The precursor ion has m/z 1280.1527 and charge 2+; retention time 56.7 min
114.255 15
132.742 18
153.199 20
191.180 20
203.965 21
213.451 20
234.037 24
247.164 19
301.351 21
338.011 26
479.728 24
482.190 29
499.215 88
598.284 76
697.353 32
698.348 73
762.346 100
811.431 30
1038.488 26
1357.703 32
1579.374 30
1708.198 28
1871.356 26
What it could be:
  [Delta:H(2)C(2)]-QSAADVVLDITPTAIYLPQM[Oxidation]GGEK (confidence 40%)
Annotation: 482.19: b5-17, 499.22: b5, 598.28: b6, 697.35: b7, 698.35: y7-64, 762.35: y7, 811.43: y8-64, 1038.49: y9

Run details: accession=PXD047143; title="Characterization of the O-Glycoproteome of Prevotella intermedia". organism=Prevotella intermedia ATCC 25611 = DSM 20706. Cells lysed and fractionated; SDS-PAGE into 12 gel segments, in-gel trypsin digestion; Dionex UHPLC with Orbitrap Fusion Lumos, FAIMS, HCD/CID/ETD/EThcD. The sample: strain: ATCC 25611. Protease used: trypsin. Instrument for these spectra: Orbitrap Fusion Lumos.